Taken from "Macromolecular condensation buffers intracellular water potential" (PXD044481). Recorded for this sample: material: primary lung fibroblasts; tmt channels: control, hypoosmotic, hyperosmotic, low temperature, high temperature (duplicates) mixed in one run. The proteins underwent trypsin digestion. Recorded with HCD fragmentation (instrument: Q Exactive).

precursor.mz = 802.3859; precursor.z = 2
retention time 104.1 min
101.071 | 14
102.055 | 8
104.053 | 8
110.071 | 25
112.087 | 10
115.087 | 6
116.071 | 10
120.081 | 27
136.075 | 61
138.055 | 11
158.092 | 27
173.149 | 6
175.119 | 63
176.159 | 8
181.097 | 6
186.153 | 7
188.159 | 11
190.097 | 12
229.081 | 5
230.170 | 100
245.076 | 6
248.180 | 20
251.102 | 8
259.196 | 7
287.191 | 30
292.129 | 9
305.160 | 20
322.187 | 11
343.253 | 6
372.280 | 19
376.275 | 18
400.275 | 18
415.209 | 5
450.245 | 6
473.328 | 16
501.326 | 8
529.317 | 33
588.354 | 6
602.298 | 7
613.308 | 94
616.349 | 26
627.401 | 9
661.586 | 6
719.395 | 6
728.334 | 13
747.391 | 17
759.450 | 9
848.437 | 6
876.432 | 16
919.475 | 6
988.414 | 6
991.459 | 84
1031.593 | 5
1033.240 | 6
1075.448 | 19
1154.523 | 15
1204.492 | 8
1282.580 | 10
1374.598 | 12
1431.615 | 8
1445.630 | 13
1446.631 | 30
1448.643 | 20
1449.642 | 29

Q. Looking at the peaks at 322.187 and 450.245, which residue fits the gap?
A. The step is 128.058; glutamine (Q) has residue mass 128.059 and matches it.

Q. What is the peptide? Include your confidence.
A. {"[TMT6plex]-GLESMEDYQFR": "very high"}

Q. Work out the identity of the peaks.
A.
| m/z | ion |
|---|---|
| 230.170 | whole tag |
| 613.308 | y4 |
| 991.459 | b7 |
| 175.119 | y1 |
| 136.075 | imm. Y |
| 529.317 | b3 |
| 287.191 | b1 |
| 120.081 | imm. F |
| 158.092 | y1-NH3 |
| 616.349 | b4 |
| 305.160 | y2-NH3 |
| 372.280 | a2 |
| 1075.448 | y8 |
| 400.275 | b2 |
| 747.391 | b5 |
| 876.432 | b6 |
| 1154.523 | b8 |
| 101.071 | imm. Q |
| 728.334 | y5 |
| 322.187 | y2 |
| 112.087 | imm. R-NH3 |
| 1282.580 | b9 |
| 292.129 | YQ internal |
| 1204.492 | y9 |
| 501.326 | a3 |
| 104.053 | imm. M |
| 102.055 | imm. E |
| 259.196 | a1 |
| 848.437 | a6 |
| 450.245 | y3 |
| 988.414 | y7 |
| 588.354 | a4 |
| 245.076 | ED internal |
| 719.395 | a5 |

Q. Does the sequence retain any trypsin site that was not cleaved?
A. None present.

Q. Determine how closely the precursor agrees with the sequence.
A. Error in ppm: +1.3 (calculated m/z 802.3848).